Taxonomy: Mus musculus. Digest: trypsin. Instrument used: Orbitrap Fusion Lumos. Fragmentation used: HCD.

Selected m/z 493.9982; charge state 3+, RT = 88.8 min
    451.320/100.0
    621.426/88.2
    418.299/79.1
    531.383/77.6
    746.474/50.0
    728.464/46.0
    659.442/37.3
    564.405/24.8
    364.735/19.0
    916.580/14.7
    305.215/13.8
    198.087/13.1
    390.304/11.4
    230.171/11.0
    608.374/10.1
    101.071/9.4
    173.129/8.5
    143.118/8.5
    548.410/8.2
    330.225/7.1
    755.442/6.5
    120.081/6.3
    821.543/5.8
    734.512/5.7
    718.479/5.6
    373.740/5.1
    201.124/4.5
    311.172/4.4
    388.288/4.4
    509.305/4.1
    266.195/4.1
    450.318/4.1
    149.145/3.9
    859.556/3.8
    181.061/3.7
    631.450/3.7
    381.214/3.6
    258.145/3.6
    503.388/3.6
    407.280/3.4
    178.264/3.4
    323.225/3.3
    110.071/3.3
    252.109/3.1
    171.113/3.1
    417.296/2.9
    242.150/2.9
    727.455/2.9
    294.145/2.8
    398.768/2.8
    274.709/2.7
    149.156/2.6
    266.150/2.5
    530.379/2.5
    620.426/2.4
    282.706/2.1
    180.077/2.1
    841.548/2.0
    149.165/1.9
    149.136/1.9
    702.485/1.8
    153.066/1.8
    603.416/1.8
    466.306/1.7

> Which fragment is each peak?
mz,ion
101.071,Q immonium
143.118,int. LG-CO
171.113,int. LG
173.129,int. SL-CO
201.124,int. SL
242.150,int. LQ
258.145,int. SLG
282.706,y2++
305.215,cleaved tag
390.304,a1
418.299,b1
451.320,y1
503.388,a2
531.383,b2
564.405,y2
603.416,y3-H2O
621.426,y3
631.450,a3
659.442,b3
718.479,a4
728.464,b4-H2O
734.512,y4
746.474,b4
821.543,y5
841.548,b5-H2O
859.556,b5
916.580,b6

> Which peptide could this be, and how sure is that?
[+304.2071]-LLQSLGLK[+304.2071]
How sure: 0.99
Runners-up: none

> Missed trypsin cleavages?
Zero missed sites.

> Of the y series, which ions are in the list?
y1, y2, y3, y4 and y5.

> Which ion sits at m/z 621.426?
The ion y3 accounts for m/z 621.426: the last 3 residues (GLK), charge 1+.

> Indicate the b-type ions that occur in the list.
b1, b2, b3, b4, b5 and b6.